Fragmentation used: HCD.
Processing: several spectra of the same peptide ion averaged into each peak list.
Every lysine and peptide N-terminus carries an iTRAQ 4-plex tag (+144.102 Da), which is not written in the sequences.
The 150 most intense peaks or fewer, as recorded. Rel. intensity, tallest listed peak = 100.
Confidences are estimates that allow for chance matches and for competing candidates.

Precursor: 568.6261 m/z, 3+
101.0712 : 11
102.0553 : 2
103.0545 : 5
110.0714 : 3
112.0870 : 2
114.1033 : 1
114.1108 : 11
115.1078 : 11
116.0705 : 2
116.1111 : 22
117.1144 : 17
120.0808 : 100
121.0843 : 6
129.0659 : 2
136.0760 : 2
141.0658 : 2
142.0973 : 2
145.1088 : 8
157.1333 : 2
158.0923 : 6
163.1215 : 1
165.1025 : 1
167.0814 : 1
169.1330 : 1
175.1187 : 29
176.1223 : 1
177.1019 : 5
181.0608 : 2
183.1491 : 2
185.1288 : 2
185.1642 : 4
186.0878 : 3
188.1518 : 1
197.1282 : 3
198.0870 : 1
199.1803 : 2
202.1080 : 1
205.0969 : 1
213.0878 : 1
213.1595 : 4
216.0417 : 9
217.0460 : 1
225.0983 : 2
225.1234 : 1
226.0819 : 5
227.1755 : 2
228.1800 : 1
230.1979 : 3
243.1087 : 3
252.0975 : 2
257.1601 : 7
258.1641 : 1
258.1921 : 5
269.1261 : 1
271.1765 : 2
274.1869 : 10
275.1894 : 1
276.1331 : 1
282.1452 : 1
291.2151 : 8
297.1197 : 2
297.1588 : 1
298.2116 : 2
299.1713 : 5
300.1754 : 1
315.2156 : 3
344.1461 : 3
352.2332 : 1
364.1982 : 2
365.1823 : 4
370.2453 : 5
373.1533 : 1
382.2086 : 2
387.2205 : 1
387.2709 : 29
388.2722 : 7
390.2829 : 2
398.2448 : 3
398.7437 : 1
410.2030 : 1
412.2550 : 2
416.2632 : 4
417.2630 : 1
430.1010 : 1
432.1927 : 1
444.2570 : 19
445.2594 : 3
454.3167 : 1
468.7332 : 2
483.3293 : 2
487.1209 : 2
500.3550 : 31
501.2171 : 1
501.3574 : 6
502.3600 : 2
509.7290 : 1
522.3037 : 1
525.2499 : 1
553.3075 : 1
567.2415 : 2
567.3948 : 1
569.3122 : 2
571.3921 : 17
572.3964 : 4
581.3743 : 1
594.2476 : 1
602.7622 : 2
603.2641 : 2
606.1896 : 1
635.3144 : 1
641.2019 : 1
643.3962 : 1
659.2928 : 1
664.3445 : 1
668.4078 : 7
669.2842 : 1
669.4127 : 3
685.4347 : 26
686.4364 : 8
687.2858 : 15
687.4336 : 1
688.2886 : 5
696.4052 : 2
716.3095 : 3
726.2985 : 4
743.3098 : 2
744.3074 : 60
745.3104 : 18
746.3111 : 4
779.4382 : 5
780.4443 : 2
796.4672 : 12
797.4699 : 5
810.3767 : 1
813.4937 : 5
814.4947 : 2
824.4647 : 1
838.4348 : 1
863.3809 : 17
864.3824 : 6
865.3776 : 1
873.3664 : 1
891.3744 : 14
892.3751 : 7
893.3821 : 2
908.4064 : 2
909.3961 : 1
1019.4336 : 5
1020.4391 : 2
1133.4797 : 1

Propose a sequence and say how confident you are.
LGEY(+79.97)GFQNAILVR
Estimated confidence: confident

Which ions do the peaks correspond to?
  120.08 immonium F
  744.31 b5
  500.36 y4
  387.27 y3
  175.12 y1
  685.43 y6
  116.11 reporter
  444.26 b3
  745.31 b5 isotope
  863.38 a6
  117.11 reporter
  571.39 y5
  687.29 b4
  891.37 b6
  796.47 y7-NH3
  114.11 reporter
  115.11 reporter
  101.07 immonium Q
  274.19 y2
  216.04 immonium Y(ph)
  686.44 y6 isotope
  145.11 cleaved tag
  668.41 y6-NH3
  257.16 y2-NH3
  388.27 y3 isotope
  892.38 b6 isotope
  121.08 immonium F isotope
  501.36 y4 isotope
  158.09 y1-NH3
  864.38 a6 isotope
  258.19 b1
  370.25 y3-NH3
  299.17 int. NAI
  1019.43 b7
  177.10 int. GF-CO
  813.49 y7
  797.47 y7-NH3 isotope
  688.29 b4 isotope
  572.40 y5 isotope
  416.26 a3
  213.16 int. LV
  185.16 int. LV-CO
  726.30 b5-H2O
  746.31 b5 2nd isotope
  186.09 int. NA
  445.26 b3 isotope
  230.20 a1
  669.41 y6-NH3 isotope
  716.31 a5
  243.11 int. QN
  315.22 b2
  1020.44 b7 isotope
  227.18 int. IL
  157.13 int. AI-CO
  487.12 int. GEY(+79.97)G
  814.49 y7 isotope
  102.06 immonium E
  483.33 y4-NH3
  199.18 int. IL-CO
  136.08 immonium Y
  185.13 int. AI
  893.38 b6 2nd isotope
  412.26 int. NAIL
  112.09 immonium R-NH3
  502.36 y4 2nd isotope
  298.21 int. AIL
  430.10 int. GEY(+79.97)
  205.10 int. GF
  275.19 y2 isotope
  659.29 a4
  176.12 y1 isotope
  865.38 a6 2nd isotope
  276.13 int. FQ
  873.37 b6-H2O
  217.05 immonium Y(ph) isotope
  228.18 int. IL isotope
  258.16 y2-NH3 isotope
  687.43 y6 2nd isotope
  114.10 reporter
  417.26 a3 isotope
  1133.48 b8
  300.18 int. NAI isotope

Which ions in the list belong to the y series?
y1, y2, y3, y4, y5, y6 and y7.

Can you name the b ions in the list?
b1, b2, b3, b4, b5, b6, b7 and b8.

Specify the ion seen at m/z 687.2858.
What appears at m/z 687.2858 is b4, namely the first 4 residues (LGEY), charge 1+.